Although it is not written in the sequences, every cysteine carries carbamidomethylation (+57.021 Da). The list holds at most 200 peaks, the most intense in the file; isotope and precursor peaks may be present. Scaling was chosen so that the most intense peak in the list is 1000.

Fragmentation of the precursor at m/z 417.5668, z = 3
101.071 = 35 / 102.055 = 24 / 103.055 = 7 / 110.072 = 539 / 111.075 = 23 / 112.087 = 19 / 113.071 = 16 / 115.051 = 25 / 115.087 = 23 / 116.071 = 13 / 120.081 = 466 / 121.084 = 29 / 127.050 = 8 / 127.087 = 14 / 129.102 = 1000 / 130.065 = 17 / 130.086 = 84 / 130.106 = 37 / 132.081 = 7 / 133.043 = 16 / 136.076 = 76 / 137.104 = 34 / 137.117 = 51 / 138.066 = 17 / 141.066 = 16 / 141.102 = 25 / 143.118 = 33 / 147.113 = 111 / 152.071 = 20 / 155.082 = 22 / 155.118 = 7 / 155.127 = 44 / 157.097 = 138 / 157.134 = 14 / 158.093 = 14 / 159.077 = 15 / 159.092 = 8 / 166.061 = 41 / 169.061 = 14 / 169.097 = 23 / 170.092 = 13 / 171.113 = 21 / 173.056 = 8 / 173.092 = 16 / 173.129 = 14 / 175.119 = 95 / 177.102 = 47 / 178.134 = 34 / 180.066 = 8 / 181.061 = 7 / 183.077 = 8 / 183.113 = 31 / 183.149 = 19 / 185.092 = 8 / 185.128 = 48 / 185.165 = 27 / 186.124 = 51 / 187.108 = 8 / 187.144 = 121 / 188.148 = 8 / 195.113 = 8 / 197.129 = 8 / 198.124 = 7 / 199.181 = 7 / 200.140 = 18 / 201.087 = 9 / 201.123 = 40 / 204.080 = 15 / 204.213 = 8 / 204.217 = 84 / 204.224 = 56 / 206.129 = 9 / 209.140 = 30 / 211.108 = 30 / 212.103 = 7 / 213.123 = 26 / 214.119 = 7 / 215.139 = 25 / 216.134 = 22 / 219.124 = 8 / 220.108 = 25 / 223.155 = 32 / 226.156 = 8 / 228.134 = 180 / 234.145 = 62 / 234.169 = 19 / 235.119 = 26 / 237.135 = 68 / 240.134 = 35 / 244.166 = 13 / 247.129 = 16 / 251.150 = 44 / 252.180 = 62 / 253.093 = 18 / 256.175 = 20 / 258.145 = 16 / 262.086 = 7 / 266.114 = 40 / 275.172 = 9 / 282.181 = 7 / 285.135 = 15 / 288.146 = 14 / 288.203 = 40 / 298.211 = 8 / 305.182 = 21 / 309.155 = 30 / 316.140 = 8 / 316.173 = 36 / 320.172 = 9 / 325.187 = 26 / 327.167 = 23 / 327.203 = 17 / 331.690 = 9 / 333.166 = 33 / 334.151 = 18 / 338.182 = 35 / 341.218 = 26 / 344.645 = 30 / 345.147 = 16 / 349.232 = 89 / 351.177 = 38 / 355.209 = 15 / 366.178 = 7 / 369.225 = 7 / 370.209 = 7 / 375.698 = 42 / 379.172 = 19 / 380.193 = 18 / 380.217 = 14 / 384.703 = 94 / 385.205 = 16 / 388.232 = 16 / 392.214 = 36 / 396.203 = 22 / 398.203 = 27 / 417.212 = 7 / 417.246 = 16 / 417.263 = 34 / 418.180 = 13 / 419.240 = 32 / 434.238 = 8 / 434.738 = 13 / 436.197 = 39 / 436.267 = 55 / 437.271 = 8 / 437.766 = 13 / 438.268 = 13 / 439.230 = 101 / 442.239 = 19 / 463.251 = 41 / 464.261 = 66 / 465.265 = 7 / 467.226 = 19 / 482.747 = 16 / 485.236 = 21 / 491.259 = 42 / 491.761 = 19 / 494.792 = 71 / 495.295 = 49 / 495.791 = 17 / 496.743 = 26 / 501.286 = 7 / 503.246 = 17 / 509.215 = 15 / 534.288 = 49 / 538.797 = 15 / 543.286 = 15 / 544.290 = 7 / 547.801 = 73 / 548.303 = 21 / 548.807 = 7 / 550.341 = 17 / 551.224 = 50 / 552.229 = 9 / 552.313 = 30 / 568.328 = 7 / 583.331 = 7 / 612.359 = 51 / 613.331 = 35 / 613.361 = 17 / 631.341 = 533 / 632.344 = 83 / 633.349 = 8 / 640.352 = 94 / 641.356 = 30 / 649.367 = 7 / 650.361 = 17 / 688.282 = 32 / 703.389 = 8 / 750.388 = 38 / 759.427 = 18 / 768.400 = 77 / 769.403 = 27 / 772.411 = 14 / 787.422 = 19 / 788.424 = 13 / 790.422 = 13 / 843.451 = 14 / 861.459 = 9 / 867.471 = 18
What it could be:
1. GVLNVHPAASASK (secure)
Matched intensity: 51%; Cleavages seen: 11 of 12; Species: Homo sapiens; Observed mass: 1249.679 Da
Peaks accounted for:
147.113 y1
234.145 y2
305.182 y3
392.214 y4
463.251 y5
534.288 y6
631.341 y7
316.173 y7²⁺
768.400 y8
384.703 y8²⁺
867.471 y9
434.238 y9²⁺
491.259 y10²⁺
547.801 y11²⁺
157.097 b2
130.086 y1-NH3
216.134 y2-H2O
613.331 y7-H2O
750.388 y8-H2O
375.698 y8-H2O²⁺
482.747 y10-NH3²⁺
538.797 y11-H2O²⁺
129.102 a2
141.066 internal AS-H2O
141.102 internal PA-CO
159.077 internal AS
169.097 internal PA
186.124 internal NV-CO
200.140 internal LN-CO
209.140 internal VH-CO
214.119 internal NV
228.134 internal LN
235.119 internal HP
237.135 internal VH
240.134 internal PAA
327.167 internal PAAS
327.203 internal VLN
351.177 internal NVH
398.203 internal PAASA
464.261 internal LNVH
485.236 internal PAASAS
110.072 imm(H)
111.075 imm(H) isotope
130.106 a2 isotope
385.205 y8²⁺ isotope
465.265 internal LNVH isotope
491.761 y10²⁺ isotope
548.303 y11²⁺ isotope
548.807 y11²⁺ 2nd isotope
632.344 y7 isotope
633.349 y7 2nd isotope
769.403 y8 isotope

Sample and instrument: Sample species: Homo sapiens. Conditions of this sample: strain: HEK293; material: cells; method: SILAC labelling; fraction: 13. Enzymatic digestion was performed using trypsin. Tandem mass spectra were obtained by HCD.